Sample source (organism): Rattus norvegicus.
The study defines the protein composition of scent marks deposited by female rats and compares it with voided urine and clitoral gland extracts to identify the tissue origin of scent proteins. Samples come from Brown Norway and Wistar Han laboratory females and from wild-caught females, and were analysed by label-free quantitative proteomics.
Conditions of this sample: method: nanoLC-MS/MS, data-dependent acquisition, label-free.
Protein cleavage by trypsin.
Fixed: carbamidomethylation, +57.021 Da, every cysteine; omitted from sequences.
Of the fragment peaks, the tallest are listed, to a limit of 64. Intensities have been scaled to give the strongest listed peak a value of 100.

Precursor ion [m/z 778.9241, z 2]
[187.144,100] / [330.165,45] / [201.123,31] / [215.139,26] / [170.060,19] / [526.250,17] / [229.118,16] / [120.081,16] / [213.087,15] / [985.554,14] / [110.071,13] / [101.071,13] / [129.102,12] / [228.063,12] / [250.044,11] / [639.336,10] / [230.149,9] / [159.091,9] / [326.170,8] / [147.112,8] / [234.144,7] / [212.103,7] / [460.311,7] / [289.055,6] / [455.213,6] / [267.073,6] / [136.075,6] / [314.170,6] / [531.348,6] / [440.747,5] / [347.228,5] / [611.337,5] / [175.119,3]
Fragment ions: 129.102 -> y1-H2O | 147.112 -> y1 | 187.144 -> a2 | 201.123 -> int(LS) | 213.087 -> int(PD) | 215.139 -> b2 | 229.118 -> int(ID) | 234.144 -> y2 | 314.170 -> int(IEA) | 326.170 -> int(PDI) | 330.165 -> b3 | 347.228 -> y3 | 455.213 -> int(DIEP) | 460.311 -> y4 | 526.250 -> int(PDIEA) | 531.348 -> y5 | 639.336 -> int(PDIEAL) | 985.554 -> y9
Ranking:
1. TIDIEPDIEALLSK, 99%
Modifications: none
Chemical formula: C69H117N15O25
Precursor error: -0.6 ppm
Backbone bonds with an ion: 8 of 13
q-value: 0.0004
Taxon: Rattus norvegicus
Observed mass: 1555.834 Da
Residues whose order the peaks leave open: T1-I2, I4-E5, P6-E9